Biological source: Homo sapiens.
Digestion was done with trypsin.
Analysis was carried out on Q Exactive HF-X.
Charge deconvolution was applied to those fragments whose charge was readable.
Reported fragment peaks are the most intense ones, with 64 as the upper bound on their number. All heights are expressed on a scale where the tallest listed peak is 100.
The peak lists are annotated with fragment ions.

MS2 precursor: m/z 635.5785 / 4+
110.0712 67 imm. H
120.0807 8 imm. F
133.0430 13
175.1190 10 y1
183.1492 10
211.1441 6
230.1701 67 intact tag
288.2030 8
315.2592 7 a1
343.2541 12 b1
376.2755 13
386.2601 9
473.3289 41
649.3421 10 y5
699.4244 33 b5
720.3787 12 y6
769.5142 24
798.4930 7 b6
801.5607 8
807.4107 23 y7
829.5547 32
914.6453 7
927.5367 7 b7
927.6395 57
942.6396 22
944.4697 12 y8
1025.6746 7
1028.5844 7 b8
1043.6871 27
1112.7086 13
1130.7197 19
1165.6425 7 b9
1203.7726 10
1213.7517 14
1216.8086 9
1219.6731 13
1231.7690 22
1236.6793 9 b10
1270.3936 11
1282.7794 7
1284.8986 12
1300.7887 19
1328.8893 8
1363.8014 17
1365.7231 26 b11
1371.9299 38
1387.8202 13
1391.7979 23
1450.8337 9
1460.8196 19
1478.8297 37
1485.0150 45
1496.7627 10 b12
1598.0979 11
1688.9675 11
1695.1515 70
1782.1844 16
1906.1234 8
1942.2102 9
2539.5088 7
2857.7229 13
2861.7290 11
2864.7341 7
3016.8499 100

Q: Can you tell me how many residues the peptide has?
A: 21 amino acid residues.

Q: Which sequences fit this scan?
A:
* [+229.1629]-ILAGDVETHAEMVHSAFQAQR | 99%